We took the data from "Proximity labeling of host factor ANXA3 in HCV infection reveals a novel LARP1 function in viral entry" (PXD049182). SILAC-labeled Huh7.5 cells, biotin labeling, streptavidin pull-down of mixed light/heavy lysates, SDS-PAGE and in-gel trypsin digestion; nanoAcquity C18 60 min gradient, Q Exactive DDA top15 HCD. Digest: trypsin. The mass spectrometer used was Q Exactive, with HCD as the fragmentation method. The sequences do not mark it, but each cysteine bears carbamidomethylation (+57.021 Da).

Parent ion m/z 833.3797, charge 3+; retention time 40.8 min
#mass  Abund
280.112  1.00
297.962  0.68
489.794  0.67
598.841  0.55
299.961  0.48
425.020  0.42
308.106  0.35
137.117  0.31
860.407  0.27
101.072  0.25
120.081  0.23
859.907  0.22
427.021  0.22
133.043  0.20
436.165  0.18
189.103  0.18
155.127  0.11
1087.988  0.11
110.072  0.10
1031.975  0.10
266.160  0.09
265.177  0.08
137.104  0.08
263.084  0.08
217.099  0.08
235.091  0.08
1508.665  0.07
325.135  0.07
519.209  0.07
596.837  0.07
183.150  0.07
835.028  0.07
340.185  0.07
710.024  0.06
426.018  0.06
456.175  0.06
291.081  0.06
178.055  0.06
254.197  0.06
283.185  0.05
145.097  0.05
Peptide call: CFQTENPLECQDK(+8)GEEELQK(+8)
Estimated confidence: probable
Runners-up: nothing close
Monoisotopic mass: 2497.1072 Da | Precursor mass error: +4.0 ppm | Share of listed intensity explained: 45% | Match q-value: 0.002 | From protein: Alpha-fetoprotein (AFP, P02771) | Position in protein: 384-403 | Residues whose order the peaks leave open: C1-F2, T4-N6, P7-L8, E9-L18
Peak identities:
- Q immonium, 101.07
- F immonium, 120.08
- a1+, 133.04
- y1-H2O+, 137.12
- y1+, 155.13
- y2-H2O+, 265.18
- y2-NH3+, 266.16
- a2+, 280.11
- y2+, 283.19
- b2+, 308.11
- int(PLE), 340.19
- b3+, 436.17
- b4-H2O+, 519.21
- y14++, 859.91
- y14++ 13C, 860.41
- y17++, 1031.98
- y12+, 1508.67